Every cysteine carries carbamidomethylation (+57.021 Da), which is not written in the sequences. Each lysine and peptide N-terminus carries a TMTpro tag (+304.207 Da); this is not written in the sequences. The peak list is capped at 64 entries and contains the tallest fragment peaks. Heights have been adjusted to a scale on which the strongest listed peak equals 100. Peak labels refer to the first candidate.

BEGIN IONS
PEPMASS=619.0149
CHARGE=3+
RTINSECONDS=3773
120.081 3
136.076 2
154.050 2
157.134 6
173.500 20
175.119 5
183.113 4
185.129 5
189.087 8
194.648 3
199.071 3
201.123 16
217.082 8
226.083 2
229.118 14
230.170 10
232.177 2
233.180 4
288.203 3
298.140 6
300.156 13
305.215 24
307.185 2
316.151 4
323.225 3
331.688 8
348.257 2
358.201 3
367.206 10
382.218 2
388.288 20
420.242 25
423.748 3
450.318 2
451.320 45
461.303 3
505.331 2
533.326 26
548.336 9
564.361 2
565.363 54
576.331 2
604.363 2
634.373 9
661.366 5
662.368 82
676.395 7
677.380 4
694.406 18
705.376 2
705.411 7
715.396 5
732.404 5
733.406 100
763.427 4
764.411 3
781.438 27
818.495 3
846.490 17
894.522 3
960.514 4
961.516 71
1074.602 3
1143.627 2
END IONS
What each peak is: int AL-28 (157.134) | int LS-18 (183.113) | int AL (185.129) | int SE-28 (189.087) | int SE-18 (199.071) | int LS (201.123) | int SE (217.082) | int LD (229.118) | int DLS-18 (298.140) | int ALD (300.156) | tag ion (305.215) | int DLS (316.151) | y4-18^2+ (382.218) | b1 (420.242) | y1 (451.320) | a2 (505.331) | b2 (533.326) | y2-17 (548.336) | y2 (565.363) | a3 (634.373) | b3 (662.368) | y3-18 (676.395) | y3-17 (677.380) | y3 (694.406) | a4 (705.411) | b4-18 (715.396) | b4 (733.406) | y4-18 (763.427) | y4-17 (764.411) | y4 (781.438) | a5 (818.495) | b5 (846.490) | y5 (894.522) | b6 (961.516) | b7 (1074.602) | b8-18 (1143.627)
Rank 1: DLEALDLSENK (very high, 99%)
Mods: only the fixed ones | Calculated mass: 1854.0232 Da | Precursor mass error: -0.2 ppm | Bond coverage: 10 of 10 | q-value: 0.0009 | Neutral mass: 1854.023 Da

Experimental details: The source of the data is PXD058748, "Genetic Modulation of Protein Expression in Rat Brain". The biological source of the sample is Rattus norvegicus. Recorded for this sample: material: whole brain. Protease used: trypsin. The measurements used Orbitrap Fusion as the mass spectrometer and HCD for fragmentation.